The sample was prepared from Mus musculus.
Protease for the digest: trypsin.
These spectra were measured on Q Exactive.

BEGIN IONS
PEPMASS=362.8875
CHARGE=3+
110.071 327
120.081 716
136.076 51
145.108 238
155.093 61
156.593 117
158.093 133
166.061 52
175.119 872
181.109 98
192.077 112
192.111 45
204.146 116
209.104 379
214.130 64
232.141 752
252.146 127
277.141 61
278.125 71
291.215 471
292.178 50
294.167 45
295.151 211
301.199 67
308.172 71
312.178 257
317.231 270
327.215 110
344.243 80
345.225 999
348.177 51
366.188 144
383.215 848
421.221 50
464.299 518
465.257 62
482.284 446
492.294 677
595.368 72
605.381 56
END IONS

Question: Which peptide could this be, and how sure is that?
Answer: (itraq4)-SIFLVAHR
Conf.: 0.99

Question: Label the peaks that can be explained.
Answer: 345.225 [b2], 175.119 [y1], 383.215 [y3], 232.141 [b1], 120.081 [Imm-F], 492.294 [b3], 464.299 [a3], 482.284 [y4], 209.104 [internal AH], 110.071 [Imm-H], 317.231 [a2], 312.178 [y2], 145.108 [cleaved tag], 295.151 [y2-NH3], 366.188 [y3-NH3], 158.093 [y1-NH3], 156.593 [y2²⁺], 204.146 [a1], 327.215 [b2-H2O], 181.109 [internal AH-CO], 595.368 [y5], 308.172 [internal VAH], 465.257 [y4-NH3], 605.381 [b4], 294.167 [y2-H2O], 192.111 [y3²⁺]

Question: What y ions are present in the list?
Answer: y1, y2, y3, y4 and y5.

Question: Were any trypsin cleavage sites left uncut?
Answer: There are none.

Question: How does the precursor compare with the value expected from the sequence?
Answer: The deviation from the calculated m/z of 362.8895 is -5.6 ppm.